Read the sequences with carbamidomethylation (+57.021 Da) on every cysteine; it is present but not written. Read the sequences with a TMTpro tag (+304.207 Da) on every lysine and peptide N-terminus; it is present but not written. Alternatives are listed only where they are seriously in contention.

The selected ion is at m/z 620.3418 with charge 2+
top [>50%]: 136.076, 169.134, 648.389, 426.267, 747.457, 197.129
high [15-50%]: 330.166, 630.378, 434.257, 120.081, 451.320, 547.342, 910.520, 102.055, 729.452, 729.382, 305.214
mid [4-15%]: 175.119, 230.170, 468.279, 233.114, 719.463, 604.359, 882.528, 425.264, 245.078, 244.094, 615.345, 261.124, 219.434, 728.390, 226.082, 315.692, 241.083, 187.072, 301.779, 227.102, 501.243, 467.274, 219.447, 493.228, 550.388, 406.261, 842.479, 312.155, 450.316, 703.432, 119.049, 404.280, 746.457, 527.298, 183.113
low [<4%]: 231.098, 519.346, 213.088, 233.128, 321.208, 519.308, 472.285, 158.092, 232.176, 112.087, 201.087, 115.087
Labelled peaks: y2 +VD at 233.114, y3 +P at 330.166, y4 +Y at 493.228, b1 +E at 434.257, b2 +L at 547.342, b3 +T at 648.389, b4 +V at 747.457, b5 +Y at 910.520, y3-H2O at 312.155, b3-H2O at 630.378, b4-H2O at 729.452, a1 at 406.261, a2 at 519.346, a4 at 719.463, a5 at 882.528, int. PV-CO at 169.134, int. PV at 197.129, int. YP-CO at 233.128, int. YP at 261.124, Imm-E at 102.055, Imm-Y at 136.076, tag ion at 305.214
Suggested sequence: ELTVYPVD
Certainty: 99%
Could also be: none found
Molecular formula: C51[13C]7H91N9[15N]2O18; Calculated mass: 1238.6719 Da; Precursor mass error: -2.3 ppm; Share of listed intensity explained: 64%; Backbone bonds with an ion: 6 of 7; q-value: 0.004; Observed mass: 1238.669 Da; Specificity: one end was not made by the enzyme

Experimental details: Source species: Arabidopsis thaliana. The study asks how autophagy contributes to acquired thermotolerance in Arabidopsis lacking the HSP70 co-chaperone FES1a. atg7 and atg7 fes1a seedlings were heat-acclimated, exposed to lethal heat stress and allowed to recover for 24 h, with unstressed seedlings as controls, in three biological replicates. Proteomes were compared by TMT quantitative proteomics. The digesting enzyme was trypsin. The spectra come from Q Exactive HF, and fragmentation was by HCD.